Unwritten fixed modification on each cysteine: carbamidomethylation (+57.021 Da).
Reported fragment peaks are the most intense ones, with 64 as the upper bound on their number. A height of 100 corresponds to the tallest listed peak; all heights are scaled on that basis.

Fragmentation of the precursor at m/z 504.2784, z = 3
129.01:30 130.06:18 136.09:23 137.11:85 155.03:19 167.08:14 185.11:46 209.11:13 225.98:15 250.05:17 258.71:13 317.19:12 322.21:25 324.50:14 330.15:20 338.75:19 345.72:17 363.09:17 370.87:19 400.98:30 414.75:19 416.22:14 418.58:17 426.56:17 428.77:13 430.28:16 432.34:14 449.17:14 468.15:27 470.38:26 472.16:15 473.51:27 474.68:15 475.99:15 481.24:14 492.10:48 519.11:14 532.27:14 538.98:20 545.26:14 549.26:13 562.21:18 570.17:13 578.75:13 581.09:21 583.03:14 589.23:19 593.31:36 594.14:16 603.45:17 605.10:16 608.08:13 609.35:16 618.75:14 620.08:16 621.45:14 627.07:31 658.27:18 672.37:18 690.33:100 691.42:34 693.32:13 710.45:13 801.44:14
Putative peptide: K(+8)INSQNQPTGIHR(+10)
Confidence: 99%
Modified residues: a heavy SILAC label on K1 and a heavy SILAC label on R13 | Molecular formula: C50[13C]12H105N17[15N]6O20 | Precursor error: +0.2 ppm | Matched intensity: 27% | Cleavages seen: 7 of 12 | Protein match: Inositol polyphosphate 5-phosphatase OCRL (OCRL, Q01968) | Location: 163-175 | Neutral mass: 1509.813 Da | Residues whose order the peaks leave open: K1-N6
Peak assignments: 167.08 [y(1)-H2O], 185.11 [y(1)], 322.21 [y(2)], 345.72 [y(6)++], 492.10 [y(4)], 538.98 [b(10)++], 593.31 [y(5)], 594.14 [y(5) isotope], 690.33 [y(6)], 691.42 [y(6) isotope], 693.32 [b(6)]

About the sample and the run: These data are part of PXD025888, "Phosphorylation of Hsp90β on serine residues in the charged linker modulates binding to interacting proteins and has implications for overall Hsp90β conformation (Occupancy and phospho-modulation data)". Source species: Homo sapiens. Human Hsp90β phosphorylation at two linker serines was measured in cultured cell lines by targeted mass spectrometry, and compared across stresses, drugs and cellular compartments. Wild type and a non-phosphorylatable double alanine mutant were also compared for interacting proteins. Mass spectrometer used: Orbitrap Fusion. The fragment scans are low resolution (about ±0.5 m/z).